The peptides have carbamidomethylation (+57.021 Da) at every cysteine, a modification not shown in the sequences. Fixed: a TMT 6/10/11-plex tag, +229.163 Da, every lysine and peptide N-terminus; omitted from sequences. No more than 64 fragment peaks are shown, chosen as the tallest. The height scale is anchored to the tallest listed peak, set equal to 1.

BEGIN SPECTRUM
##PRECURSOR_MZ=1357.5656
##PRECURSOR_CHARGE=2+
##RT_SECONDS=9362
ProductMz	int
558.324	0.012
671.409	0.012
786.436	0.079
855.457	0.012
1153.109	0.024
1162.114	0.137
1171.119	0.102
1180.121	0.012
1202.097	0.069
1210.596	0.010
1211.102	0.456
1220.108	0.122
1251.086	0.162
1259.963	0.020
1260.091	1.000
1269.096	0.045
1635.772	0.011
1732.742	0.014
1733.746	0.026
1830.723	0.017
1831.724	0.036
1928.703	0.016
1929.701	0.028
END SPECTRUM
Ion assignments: {"b3": 558.324, "b4": 671.409, "b5": 786.436, "b6-H3PO4": 855.457, "y12-H3PO4": 1830.723, "y12-H3PO4 isotope": 1831.724, "y12": 1928.703, "y12 isotope": 1929.701}
Assignment: WAAIDS(ph)S(ph)S(ph)S(ph)EEEERVIK
Match probability: 80%
Close rivals: another sequence or form, probability 20%
Observed mass: 2713.117 Da

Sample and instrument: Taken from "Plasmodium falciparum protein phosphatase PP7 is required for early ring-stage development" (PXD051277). Sampled organism(s): Plasmodium falciparum 3D7. The sample: strain: 3D7 DiCre PP7-HA:loxP; material: schizonts (saponin-lysed parasite pellet); medium: RPMI 1640 with Albumax II in human erythrocytes; extract: SMOAC phosphopeptide enrichment, basic reversed-phase fractionation; tmt channels: vehicle (DMSO) vs rapamycin-induced PP7 disruption, 5 each; fraction: fraction 4. Digestion was done with trypsin. The mass spectrometer used was Orbitrap Eclipse, with CID as the fragmentation method.